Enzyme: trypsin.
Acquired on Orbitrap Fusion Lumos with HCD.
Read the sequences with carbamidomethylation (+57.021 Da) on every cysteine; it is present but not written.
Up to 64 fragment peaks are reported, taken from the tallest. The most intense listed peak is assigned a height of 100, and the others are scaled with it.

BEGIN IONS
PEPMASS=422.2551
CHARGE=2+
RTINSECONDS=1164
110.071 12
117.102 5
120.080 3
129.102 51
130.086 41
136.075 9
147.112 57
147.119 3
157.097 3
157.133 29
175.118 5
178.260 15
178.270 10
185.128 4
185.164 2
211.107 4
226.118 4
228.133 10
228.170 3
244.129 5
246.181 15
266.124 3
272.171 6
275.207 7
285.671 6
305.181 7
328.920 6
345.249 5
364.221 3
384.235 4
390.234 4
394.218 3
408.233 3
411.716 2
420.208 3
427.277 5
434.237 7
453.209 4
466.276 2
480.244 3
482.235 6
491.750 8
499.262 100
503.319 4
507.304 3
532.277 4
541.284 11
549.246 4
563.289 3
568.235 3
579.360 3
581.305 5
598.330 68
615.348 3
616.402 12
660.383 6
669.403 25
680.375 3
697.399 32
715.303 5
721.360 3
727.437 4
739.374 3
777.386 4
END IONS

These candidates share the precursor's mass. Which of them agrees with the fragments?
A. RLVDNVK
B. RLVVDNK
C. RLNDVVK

(C)
Per candidate, the matched b and y ions number 4 for A, 2 for B and 7 for C.

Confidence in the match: highly likely, 95%
Annotated peaks: 129.102 is y1-H2O, 130.086 is y1-NH3, 147.112 is y1, 228.133 is internal LN, 228.170 is y2-H2O, 246.181 is y2, 345.249 is y3, 384.235 is b3, 482.235 is b4-NH3, 499.262 is b4, 581.305 is b5-NH3, 598.330 is b5, 669.403 is a6, 680.375 is b6-NH3, 697.399 is b6